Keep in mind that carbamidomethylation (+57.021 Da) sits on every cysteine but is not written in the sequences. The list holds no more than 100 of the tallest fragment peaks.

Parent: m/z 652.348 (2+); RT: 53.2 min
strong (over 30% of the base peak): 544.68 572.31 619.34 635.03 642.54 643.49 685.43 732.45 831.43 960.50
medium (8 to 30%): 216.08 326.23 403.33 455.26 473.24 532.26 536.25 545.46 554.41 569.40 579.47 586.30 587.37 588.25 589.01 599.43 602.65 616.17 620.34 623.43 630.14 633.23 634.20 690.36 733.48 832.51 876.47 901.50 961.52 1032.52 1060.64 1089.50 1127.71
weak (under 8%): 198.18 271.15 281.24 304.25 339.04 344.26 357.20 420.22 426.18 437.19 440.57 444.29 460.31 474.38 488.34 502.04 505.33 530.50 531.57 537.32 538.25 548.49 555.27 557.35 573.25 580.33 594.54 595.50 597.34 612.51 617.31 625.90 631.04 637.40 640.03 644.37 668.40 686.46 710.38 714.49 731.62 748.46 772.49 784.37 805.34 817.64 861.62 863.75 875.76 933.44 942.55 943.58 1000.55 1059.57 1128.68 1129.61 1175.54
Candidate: GASKEVLSEVER 99%
Modified residues: none; Elemental formula: C54H94N16O21; Monoisotopic mass: 1302.6779 Da; Explained intensity: 53%; Bonds covered: 10 of 11; From protein: T-complex protein 1 subunit gamma (CCT3, A0A8C0T730); Position in protein: 378-389; Taxon: Canis lupus; Precursor neutral mass: 1302.681 Da; Order taken from the database: G1-A2
Peak labels: 198.18 is b3-H2O, 216.08 is b3, 304.25 is y2, 326.23 is b4-H2O, 344.26 is b4, 403.33 is y3, 455.26 is b5-H2O, 473.24 is b5, 474.38 is b5 13C, 532.26 is y4, 544.68 is y9^2+, 572.31 is b6, 573.25 is b6 13C, 579.47 is y10-H2O^2+, 588.25 is y10^2+, 619.34 is y5, 620.34 is y5 13C, 668.40 is b7-NH3, 685.43 is b7, 686.46 is b7 13C, 732.45 is y6, 733.48 is y6 13C, 772.49 is b8, 831.43 is y7, 832.51 is y7 13C, 901.50 is b9, 942.55 is y8-H2O, 960.50 is y8, 961.52 is y8 13C, 1000.55 is b10, 1129.61 is b11, 1175.54 is y10

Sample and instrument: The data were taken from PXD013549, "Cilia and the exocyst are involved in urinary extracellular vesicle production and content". Biological source: Canis lupus familiaris. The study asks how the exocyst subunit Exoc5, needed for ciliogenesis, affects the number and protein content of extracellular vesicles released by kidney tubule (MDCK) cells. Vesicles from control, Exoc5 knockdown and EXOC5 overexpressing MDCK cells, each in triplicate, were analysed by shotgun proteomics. Recorded for this sample: strain: MDCK; material: extracellular vesicles from conditioned medium; medium: MEM with 5% exosome-depleted FBS; extract: ultracentrifugation pellet, tryptic digest. The peptides result from digestion with trypsin. Instrument used: LTQ Orbitrap Elite. Fragment m/z values are accurate only to about 0.5.